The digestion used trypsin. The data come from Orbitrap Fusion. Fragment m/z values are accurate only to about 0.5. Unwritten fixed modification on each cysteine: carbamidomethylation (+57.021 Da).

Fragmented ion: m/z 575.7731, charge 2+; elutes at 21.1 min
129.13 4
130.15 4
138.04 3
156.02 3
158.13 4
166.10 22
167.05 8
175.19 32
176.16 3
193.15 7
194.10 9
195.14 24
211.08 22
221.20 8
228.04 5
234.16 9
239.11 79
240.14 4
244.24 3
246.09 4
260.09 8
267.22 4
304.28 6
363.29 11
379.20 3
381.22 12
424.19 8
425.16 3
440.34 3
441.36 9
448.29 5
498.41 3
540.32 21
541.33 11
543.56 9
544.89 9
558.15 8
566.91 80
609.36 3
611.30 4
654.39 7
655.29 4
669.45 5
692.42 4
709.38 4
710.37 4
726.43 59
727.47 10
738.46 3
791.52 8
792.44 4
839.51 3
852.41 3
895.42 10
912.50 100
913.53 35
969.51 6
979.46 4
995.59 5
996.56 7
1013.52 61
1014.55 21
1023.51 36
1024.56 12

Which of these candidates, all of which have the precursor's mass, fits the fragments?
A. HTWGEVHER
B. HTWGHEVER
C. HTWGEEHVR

Best fit: A
Matches (b and y ions) = 14 for A, 10 for B and 10 for C.

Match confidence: 0.99
Interpreted peaks:
y1-NH3: 158.13
y1: 175.19
a2: 211.08
b2-H2O: 221.20
b2: 239.11
y2: 304.28
y3-NH3 or b7^2: 424.19
y3: 441.36
y4: 540.32
precursor-H2O^2: 566.91
b5: 611.30
y5: 669.45
b6-H2O: 692.42
y6-NH3: 709.38
b6: 710.37
y6: 726.43
y6 13C: 727.47
y7-NH3: 895.42
y7: 912.50
y7 13C: 913.53
y8-H2O: 995.59
y8-NH3: 996.56
y8: 1013.52
y8 13C: 1014.55